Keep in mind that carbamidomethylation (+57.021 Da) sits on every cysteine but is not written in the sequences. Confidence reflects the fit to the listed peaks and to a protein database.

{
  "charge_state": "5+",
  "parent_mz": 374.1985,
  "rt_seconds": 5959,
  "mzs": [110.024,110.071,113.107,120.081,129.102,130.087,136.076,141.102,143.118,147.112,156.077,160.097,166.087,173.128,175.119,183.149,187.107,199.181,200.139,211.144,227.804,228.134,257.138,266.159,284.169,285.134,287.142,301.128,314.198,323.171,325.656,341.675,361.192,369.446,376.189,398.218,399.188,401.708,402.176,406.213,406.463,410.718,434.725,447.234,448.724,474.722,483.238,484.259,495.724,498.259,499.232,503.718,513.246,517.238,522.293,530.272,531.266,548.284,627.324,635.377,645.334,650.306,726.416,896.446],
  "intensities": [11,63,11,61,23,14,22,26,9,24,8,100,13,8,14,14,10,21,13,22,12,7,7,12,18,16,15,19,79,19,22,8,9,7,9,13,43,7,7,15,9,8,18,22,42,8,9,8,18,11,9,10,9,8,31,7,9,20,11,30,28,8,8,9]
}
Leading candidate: NIFHLFHDVVPTYHK (confidence 99%)
Mods: none
Calculated monoisotopic mass: 1865.9577 Da
Bonds covered: 7 of 14
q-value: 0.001
Protein match: Centromere/kinetochore protein zw10 homolog (Zw10, O54692)
Position in protein: 514-528
Species: Mus musculus
Neutral mass: 1865.956 Da
Residues whose order the peaks leave open: N1-I2, H4-V10
Fragment assignments: 110.071 -> imm. H | 120.081 -> imm. F | 129.102 -> y1-H2O | 130.087 -> y1-NH3 | 136.076 -> imm. Y | 147.112 -> y1 | 200.139 -> a2 | 228.134 -> b2 | 266.159 -> y2-H2O | 284.169 -> y2 | 323.171 -> y5^2 | 398.218 -> internal IFH | 402.176 -> internal TYH | 447.234 -> y3 | 498.259 -> y12^3 | 499.232 -> internal FHDV | 513.246 -> internal LFHD | 530.272 -> y4-H2O | 548.284 -> y4 | 627.324 -> y5-H2O | 645.334 -> y5

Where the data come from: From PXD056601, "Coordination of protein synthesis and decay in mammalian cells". Organism: Mus musculus. The proteins underwent trypsin digestion. Fragmentation was carried out by HCD, with Orbitrap Exploris 480 as the instrument.